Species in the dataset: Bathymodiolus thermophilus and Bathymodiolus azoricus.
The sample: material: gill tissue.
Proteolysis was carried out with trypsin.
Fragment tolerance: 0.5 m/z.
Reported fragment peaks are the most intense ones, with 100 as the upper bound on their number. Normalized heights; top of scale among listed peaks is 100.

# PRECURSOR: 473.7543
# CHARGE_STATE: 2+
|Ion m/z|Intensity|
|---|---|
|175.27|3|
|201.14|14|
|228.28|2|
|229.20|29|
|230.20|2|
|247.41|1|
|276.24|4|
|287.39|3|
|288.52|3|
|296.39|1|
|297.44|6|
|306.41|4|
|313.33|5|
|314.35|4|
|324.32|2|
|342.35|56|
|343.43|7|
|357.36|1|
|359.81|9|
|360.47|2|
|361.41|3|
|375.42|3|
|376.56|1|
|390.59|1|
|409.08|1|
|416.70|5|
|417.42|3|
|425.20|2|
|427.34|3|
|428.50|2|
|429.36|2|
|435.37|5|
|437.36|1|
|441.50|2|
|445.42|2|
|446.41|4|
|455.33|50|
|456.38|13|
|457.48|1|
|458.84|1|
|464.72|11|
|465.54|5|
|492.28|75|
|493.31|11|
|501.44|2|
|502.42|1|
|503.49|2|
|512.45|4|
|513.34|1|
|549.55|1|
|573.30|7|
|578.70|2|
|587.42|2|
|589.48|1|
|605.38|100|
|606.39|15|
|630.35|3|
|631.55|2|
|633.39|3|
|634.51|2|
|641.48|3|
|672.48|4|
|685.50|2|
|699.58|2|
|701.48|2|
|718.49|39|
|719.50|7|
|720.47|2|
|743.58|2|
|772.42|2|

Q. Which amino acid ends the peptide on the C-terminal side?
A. The residue is arginine (R).

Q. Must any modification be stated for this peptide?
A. Modifications to report: none.

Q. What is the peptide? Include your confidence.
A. DLILGEMR
Confidence: high

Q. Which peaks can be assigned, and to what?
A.
- 175.27: y(1)
- 201.14: a(2)
- 229.20: b(2)
- 324.32: b(3)-H2O
- 342.35: b(3)
- 359.81: y(6)^2
- 427.34: a(4)
- 435.37: y(3)
- 455.33: b(4)
- 456.38: b(4) 13C
- 464.72: precursor-H2O^2
- 492.28: y(4)
- 493.31: y(4) 13C
- 512.45: b(5)
- 513.34: b(5) 13C
- 605.38: y(5)
- 606.39: y(5) 13C
- 641.48: b(6)
- 718.49: y(6)
- 719.50: y(6) 13C
- 772.42: b(7)